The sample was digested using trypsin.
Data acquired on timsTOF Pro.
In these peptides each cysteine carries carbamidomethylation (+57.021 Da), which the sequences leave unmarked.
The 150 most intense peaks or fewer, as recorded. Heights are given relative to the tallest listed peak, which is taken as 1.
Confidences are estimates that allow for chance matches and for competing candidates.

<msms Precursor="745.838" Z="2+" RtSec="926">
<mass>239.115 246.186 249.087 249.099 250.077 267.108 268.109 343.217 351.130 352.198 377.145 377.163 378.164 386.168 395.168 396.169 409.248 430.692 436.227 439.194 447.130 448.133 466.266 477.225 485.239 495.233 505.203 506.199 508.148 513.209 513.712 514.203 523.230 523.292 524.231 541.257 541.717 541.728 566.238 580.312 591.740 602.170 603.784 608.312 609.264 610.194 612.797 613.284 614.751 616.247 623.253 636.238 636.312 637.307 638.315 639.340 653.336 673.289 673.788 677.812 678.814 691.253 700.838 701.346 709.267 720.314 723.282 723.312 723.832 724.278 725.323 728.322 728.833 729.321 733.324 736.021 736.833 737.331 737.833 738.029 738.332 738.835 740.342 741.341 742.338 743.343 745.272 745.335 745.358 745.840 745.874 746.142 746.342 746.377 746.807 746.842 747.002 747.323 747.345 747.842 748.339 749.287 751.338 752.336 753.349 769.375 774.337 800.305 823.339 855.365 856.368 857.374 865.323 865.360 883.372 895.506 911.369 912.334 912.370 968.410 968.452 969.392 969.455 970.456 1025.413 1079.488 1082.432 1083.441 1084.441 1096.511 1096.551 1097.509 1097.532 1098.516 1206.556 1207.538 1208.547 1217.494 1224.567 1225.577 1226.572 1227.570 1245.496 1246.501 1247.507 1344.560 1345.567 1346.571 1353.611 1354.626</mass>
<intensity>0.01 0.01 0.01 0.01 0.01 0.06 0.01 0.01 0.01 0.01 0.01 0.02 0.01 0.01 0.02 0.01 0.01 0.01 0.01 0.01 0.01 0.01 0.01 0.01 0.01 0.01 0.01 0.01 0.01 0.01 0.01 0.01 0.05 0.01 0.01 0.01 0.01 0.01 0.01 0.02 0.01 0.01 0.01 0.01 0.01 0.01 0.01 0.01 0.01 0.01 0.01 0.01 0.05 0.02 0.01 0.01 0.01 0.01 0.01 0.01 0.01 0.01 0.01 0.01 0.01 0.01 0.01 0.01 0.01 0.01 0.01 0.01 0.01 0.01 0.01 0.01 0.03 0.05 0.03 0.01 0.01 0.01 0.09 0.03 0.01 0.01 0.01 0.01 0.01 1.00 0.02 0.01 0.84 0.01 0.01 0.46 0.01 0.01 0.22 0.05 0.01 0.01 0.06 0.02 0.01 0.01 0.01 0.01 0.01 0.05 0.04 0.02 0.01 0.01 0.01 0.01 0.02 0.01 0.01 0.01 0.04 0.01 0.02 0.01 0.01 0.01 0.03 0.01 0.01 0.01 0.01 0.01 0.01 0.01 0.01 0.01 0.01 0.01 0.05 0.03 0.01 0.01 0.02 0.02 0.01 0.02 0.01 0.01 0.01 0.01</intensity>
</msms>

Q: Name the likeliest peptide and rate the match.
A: HEQQIDCGGGYVK
Conf.: 99%
Other contenders: nothing close

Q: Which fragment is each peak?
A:
- 239.115: a2
- 246.186: y2
- 249.099: b2-H2O
- 267.108: b2
- 268.109: b2 M+1
- 386.168: EQQ internal
- 395.168: b3
- 396.169: b3 M+1
- 409.248: y3
- 466.266: y4
- 485.239: QQID internal
- 495.233: a4
- 506.199: b4-NH3
- 513.209: b9++
- 513.712: b9++ M+1
- 523.230: b4
- 523.292: y5
- 524.231: b4 M+1
- 541.717: b10++
- 580.312: y6
- 603.784: y11-H2O++
- 608.312: a5
- 612.797: y11++
- 623.253: b11++
- 636.312: b5
- 723.312: y7-NH3
- 733.324: b6-H2O
- 736.833: precursor-H2O++
- 737.331: precursor-NH3++
- 737.833: precursor-NH3++ M+1
- 738.332: precursor-NH3++ M+2
- 738.835: precursor-NH3++ M+3
- 740.342: y7
- 741.341: y7 M+1
- 742.338: y7 M+2
- 745.840: precursor++
- 746.342: precursor++ M+1
- 746.842: precursor++ M+2
- 747.345: precursor++ M+3
- 751.338: b6
- 752.336: b6 M+1
- 855.365: y8
- 856.368: y8 M+1
- 857.374: y8 M+2
- 883.372: a7
- 911.369: b7
- 912.370: b7 M+1
- 968.452: y9
- 969.455: y9 M+1
- 970.456: y9 M+2
- 1025.413: b9
- 1079.488: y10-NH3
- 1082.432: b10
- 1083.441: b10 M+1
- 1084.441: b10 M+2
- 1096.511: y10
- 1097.509: y10 M+1
- 1206.556: y11-H2O
- 1207.538: y11-NH3
- 1208.547: y11-NH3 M+1
- 1217.494: a11
- 1224.567: y11
- 1225.577: y11 M+1
- 1226.572: y11 M+2
- 1227.570: y11 M+3
- 1245.496: b11
- 1246.501: b11 M+1
- 1247.507: b11 M+2
- 1344.560: b12
- 1345.567: b12 M+1
- 1346.571: b12 M+2
- 1353.611: y12
- 1354.626: y12 M+1

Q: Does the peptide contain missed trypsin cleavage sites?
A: Missed cleavages: none.